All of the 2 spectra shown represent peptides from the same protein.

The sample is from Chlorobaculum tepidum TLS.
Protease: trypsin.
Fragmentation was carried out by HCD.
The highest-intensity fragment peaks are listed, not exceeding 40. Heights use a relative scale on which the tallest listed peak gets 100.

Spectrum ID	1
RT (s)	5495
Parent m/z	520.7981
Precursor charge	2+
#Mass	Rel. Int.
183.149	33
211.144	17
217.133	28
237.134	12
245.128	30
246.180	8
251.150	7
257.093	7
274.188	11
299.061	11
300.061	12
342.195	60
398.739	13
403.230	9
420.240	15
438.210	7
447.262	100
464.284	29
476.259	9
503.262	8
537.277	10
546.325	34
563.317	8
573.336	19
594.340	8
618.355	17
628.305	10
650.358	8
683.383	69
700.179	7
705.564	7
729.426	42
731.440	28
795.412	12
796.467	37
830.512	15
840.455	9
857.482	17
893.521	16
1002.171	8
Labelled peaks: 183.15 [internal PI-CO], 211.14 [internal PI], 217.13 [a2], 237.13 [internal HV], 245.13 [b2], 246.18 [y2], 251.15 [internal IH], 342.20 [y6^2+], 398.74 [y7^2+], 438.21 [internal HVSN], 546.33 [y5], 594.34 [b5], 683.38 [y6], 795.41 [b7], 796.47 [y7], 893.52 [y8]
Likeliest peptide: FPIHVSNVK, probability 99%

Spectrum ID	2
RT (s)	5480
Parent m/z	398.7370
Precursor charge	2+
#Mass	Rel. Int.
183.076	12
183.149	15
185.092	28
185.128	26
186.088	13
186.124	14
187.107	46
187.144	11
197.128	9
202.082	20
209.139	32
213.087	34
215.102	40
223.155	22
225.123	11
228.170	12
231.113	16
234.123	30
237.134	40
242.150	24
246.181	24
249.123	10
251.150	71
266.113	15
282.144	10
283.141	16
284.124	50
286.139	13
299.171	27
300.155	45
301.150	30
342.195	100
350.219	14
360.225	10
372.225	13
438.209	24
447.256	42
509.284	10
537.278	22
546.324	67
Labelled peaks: 223.16 [a2], 228.17 [y2-H2O], 246.18 [y2], 251.15 [b2], 283.14 [internal VSN-H2O], 301.15 [internal VSN], 342.20 [y6^2+], 350.22 [b3], 360.23 [y3], 438.21 [internal HVSN], 447.26 [y4], 546.32 [y5]
Likeliest peptide: IHVSNVK, probability 98%

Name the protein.
Large ribosomal subunit protein uL24 (rplX, Q8KAI3).

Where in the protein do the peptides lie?
FPIHVSNVK (70-78), IHVSNVK (72-78).

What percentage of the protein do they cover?
9 of 80 residues, which is 11%.